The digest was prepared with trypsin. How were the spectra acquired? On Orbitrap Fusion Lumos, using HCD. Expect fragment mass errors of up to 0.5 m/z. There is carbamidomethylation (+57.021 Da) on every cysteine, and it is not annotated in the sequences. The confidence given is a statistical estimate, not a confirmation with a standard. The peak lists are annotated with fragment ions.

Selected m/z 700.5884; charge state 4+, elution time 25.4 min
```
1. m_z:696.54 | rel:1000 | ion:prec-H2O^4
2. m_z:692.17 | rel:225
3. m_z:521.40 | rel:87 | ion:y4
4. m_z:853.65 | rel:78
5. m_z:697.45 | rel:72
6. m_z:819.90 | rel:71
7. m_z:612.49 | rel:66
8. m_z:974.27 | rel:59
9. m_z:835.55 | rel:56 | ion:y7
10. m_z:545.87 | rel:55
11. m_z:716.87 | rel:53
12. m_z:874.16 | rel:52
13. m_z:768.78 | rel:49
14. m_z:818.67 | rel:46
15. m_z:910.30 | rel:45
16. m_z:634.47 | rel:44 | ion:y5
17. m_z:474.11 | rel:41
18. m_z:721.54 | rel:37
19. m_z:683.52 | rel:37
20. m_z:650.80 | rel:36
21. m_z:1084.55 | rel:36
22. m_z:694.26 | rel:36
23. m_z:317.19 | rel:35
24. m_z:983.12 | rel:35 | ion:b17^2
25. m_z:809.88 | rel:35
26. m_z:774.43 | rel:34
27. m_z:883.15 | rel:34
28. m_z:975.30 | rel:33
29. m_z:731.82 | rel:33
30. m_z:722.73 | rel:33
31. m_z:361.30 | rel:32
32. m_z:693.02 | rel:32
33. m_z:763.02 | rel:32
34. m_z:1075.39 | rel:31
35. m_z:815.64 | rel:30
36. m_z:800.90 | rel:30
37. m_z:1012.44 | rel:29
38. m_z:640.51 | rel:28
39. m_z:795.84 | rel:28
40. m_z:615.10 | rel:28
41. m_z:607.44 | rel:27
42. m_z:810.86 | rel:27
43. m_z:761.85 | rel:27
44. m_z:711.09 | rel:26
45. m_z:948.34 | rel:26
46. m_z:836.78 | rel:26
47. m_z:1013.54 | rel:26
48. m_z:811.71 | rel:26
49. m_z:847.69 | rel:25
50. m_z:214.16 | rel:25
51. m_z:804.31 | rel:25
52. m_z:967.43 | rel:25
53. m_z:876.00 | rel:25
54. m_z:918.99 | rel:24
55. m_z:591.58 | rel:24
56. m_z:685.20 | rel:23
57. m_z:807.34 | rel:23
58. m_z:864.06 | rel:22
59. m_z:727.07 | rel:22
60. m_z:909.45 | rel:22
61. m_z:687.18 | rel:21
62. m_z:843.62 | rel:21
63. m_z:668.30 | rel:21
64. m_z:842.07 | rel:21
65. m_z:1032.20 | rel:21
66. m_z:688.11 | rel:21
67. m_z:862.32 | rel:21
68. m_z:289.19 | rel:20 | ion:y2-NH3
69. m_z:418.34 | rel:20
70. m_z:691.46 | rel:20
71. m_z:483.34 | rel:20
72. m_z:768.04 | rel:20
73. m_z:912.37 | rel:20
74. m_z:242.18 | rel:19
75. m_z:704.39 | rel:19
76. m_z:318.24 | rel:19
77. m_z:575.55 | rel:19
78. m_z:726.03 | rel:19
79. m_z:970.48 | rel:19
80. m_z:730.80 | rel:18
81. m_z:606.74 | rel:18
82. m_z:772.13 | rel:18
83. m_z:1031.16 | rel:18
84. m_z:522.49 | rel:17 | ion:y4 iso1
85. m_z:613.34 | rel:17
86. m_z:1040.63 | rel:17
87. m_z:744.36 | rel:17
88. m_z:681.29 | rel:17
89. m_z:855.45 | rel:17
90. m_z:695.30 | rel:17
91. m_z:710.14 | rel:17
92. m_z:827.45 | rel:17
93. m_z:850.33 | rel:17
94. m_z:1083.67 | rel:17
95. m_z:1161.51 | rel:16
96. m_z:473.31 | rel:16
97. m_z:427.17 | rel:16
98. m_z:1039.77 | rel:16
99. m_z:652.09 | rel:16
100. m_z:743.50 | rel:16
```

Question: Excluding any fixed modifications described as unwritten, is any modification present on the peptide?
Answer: No, none to report.

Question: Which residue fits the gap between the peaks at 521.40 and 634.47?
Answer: The gap amounts to 113.07; the matching residue is leucine or isoleucine (L/I) at residue mass 113.08.

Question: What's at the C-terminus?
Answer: R = arginine.

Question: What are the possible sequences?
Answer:
* QLTHQLEDAEERADQAENSLSKMR	99%

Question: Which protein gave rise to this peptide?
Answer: Myosin-4 (unc-54, P02566), residues 1907 to 1930.